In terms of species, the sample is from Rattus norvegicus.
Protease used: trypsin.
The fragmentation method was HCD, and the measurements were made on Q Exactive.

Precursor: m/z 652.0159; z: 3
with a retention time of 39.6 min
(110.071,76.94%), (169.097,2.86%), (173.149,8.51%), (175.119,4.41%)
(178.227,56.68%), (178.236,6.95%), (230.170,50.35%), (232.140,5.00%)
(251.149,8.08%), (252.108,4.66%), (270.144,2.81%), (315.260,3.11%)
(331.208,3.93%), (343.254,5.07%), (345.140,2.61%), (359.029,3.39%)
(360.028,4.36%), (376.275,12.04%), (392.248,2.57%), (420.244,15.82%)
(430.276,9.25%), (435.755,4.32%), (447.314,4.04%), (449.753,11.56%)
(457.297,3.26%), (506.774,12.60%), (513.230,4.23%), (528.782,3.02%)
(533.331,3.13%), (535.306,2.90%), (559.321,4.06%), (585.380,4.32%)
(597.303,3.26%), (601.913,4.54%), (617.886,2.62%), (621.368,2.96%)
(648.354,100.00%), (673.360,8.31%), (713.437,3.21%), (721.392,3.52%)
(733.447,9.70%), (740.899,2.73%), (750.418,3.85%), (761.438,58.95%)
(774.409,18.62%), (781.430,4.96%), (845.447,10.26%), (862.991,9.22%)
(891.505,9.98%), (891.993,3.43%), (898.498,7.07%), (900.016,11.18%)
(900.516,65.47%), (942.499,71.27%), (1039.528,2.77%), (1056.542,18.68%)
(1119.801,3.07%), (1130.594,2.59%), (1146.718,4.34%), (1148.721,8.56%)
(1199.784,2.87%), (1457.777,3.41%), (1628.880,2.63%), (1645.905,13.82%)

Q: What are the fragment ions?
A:
110.071	imm(H)
169.097	int. PA
175.119	y1
230.170	intact tag
232.140	y2
251.149	int. IH
252.108	int. HN
270.144	int. PAT
331.208	y3
345.140	int. TNE
392.248	a1
420.244	b1
430.276	y4
449.753	b5^2+
506.774	b6^2+
513.230	int. PATNE
533.331	b2
559.321	y5
597.303	y11^2+
648.354	b3
673.360	y6
733.447	a4
761.438	b4
774.409	y7
845.447	y8
898.498	b5
942.499	y9
1056.542	y10

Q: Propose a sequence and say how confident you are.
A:
- [+229.1629]-W[+3.9949]IDIHNPATNEVVGR 90%

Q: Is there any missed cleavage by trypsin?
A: There are none.